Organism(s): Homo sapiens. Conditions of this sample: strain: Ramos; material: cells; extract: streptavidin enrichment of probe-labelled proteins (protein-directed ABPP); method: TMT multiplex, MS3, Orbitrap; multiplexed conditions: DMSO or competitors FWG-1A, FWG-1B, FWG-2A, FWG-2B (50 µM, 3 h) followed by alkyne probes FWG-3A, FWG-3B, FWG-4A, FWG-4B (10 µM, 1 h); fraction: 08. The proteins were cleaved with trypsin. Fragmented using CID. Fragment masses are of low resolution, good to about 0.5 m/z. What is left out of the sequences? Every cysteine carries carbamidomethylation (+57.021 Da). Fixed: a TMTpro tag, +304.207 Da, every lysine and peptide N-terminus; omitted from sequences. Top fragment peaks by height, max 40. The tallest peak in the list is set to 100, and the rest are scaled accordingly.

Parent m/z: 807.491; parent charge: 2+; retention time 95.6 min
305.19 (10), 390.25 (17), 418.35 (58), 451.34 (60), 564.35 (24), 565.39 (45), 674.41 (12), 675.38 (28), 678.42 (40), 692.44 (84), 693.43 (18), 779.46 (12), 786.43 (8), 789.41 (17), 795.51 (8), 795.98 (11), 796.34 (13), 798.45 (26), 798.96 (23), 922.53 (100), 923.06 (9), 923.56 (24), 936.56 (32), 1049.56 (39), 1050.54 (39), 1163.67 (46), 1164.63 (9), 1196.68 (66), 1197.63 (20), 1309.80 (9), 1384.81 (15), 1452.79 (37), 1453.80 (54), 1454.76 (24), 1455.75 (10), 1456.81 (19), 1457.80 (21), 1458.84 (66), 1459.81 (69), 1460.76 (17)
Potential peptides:
- LFLEDQLK 99%
Modifications: only the fixed ones
Elemental formula: C63[13C]14H126N12[15N]4O20
Theoretical neutral mass: 1612.9685 Da
Explained intensity: 64%
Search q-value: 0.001
From protein: Nesprin-2 (SYNE2, Q8WXH0)
Location: 2911-2918
Organism: Homo sapiens
Observed mass: 1612.967 Da
Peak identities: {"a1": 390.25, "b1": 418.35, "y1": 451.34, "y2": 564.35, "b2": 565.39, "y3-H2O": 674.41, "y3-NH3": 675.38, "b3": 678.42, "y3": 692.44, "y3 isotope": 693.43, "a4": 779.46, "b4-H2O or y4-H2O": 789.41, "prec-H2O(2+)": 798.45, "b5": 922.53, "y5": 936.56, "y6": 1049.56, "b6": 1050.54, "b7": 1163.67, "b7 isotope": 1164.63, "y7": 1196.68, "y7 isotope": 1197.63}